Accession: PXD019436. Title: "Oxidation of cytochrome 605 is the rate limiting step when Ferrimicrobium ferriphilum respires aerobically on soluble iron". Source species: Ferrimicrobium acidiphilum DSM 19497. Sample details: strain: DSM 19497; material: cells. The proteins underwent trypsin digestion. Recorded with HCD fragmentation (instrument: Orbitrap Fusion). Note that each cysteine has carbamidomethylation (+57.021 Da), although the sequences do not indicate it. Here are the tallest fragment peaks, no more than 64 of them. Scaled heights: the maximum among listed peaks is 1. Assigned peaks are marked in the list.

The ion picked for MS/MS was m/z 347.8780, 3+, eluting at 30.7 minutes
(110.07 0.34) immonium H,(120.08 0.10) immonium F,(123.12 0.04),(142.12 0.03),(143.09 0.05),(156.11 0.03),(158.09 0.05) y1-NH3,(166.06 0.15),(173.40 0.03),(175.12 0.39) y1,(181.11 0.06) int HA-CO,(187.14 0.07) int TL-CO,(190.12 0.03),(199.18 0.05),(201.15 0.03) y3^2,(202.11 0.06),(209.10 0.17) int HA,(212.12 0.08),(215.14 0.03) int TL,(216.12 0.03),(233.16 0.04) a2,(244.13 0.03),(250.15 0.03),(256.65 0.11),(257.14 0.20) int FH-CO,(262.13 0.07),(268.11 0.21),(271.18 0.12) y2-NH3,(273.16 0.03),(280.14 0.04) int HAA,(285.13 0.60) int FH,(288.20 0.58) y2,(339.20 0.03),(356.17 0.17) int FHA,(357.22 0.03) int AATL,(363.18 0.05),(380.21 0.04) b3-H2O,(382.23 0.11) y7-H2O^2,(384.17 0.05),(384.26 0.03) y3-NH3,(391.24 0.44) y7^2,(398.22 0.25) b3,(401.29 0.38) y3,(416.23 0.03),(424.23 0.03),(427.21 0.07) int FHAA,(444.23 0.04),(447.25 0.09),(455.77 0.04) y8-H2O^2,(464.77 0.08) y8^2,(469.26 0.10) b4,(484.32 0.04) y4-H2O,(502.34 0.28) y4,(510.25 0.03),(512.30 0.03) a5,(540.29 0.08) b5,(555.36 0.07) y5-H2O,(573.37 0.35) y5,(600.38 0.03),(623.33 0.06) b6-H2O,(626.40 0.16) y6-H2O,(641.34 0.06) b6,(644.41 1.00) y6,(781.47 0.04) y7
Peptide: LFHAATLIR [99%]
Modified residues: none
Mass error: -0.9 ppm
Share of listed intensity explained: 82%
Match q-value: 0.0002
Protein match: Uncharacterized protein (FEAC_23570, A0A0D8FRH0)
Organism: Ferrimicrobium acidiphilum
Neutral mass: 1040.612 Da